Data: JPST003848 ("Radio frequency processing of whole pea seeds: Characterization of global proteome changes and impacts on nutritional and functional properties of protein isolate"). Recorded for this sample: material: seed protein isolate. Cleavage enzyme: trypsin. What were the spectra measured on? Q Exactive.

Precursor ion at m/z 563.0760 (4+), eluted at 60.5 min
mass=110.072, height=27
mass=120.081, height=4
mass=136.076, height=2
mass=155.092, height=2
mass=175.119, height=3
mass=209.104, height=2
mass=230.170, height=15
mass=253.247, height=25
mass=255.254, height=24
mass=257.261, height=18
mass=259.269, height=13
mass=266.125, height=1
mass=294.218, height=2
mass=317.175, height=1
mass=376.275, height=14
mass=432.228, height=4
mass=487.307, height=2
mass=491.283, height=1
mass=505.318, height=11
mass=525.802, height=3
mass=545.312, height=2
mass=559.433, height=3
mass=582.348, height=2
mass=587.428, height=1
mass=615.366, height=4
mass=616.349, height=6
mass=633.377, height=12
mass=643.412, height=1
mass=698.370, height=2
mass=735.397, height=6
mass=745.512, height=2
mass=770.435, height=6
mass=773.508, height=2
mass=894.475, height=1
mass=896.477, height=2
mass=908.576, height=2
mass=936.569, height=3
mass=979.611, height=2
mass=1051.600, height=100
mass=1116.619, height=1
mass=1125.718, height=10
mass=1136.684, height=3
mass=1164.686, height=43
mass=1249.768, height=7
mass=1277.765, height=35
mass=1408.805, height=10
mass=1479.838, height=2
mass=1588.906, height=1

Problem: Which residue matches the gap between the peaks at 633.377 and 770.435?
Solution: A residue mass of 137.059, that of histidine (H), matches the observed gap of 137.058.

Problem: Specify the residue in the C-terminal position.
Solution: K, that is, lysine.

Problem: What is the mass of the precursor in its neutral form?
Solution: Take the m/z, subtract 1.00728, multiply what remains by 4, and you get 2248.275 Da.

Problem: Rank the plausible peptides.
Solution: [TMT6plex]-K[TMT6plex]WYDLLMAHQEK[TMT6plex] - very strong

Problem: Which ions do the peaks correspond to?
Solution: 1051.600 [b(4)], 1164.686 [b(5)], 1277.765 [b(6)], 110.072 [imm. H], 230.170 [intact tag], 376.275 [y(1)], 633.377 [y(3)], 505.318 [y(2)], 1408.805 [b(7)], 1249.768 [a(6)], 770.435 [y(4)], 616.349 [y(3)-17], 615.366 [y(3)-18], 1136.684 [a(5)], 559.433 [a(1)], 936.569 [b(3)], 908.576 [a(3)], 487.307 [y(2)-18], 773.508 [b(2)], 1479.838 [b(8)], 745.512 [a(2)], 136.076 [imm. Y], 209.104 [int. AH], 294.218 [b(1)^2], 266.125 [int. HQ], 587.428 [b(1)]